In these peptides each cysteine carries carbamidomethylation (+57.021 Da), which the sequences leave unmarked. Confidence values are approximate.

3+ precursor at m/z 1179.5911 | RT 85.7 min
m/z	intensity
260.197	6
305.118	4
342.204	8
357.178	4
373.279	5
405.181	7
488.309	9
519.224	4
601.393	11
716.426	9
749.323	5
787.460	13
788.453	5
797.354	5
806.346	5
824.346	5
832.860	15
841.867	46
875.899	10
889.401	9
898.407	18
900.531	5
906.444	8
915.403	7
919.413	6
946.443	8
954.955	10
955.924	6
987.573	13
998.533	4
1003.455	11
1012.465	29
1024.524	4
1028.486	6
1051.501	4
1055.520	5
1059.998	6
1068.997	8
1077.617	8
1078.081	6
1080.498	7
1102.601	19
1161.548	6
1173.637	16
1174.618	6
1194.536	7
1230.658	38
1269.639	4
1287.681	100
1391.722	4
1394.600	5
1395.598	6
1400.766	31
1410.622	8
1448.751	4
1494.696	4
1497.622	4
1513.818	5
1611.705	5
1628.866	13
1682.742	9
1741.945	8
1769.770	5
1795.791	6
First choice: SVEDSPQHTVNSESNALLDLLGGADSIADLDIIK (very high)
Modified residues: none | Elemental formula: C150H246N40O58 | Calculated mass: 3535.7530 Da | Error: -0.4 ppm | Protein match: AP-1 complex subunit gamma (PSYICH_LOCUS2400, A0A9P0G8Y9) | Location: 652-685 | Residues the ladder does not order: S1-V10, S12-E13, I33-K34
Peak labels: y2 260.197, y3 373.279, y4 488.309, y5 601.393, y6 716.426, y7 787.460, y8 900.531, y9 987.573, y10 1102.601, y11 1173.637, y12 1230.658, y13 1287.681, y14 1400.766, y15 1513.818, y16 1628.866, y17 1741.945, b10 1080.498, b11 1194.536, b13 1410.622, b14 1497.622, b14^2 749.323, b15 1611.705, b15^2 806.346, b16 1682.742, b16^2 841.867, b17 1795.791, b17^2 898.407, b18^2 954.955, b19^2 1012.465, b20^2 1068.997, b15-H2O^2 797.354, b16-H2O^2 832.860, b17-H2O^2 889.401, b18-NH3^2 946.443, b19-H2O^2 1003.455, b20-H2O^2 1059.998, LLD internal 342.204

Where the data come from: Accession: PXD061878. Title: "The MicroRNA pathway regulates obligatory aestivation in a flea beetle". Organism(s): Psylliodes chrysocephalus. Recorded for this sample: material: whole body, adult females (pool of 4). Proteins were cut into peptides with trypsin. Spectra were acquired by HCD fragmentation; the instrument was Q Exactive.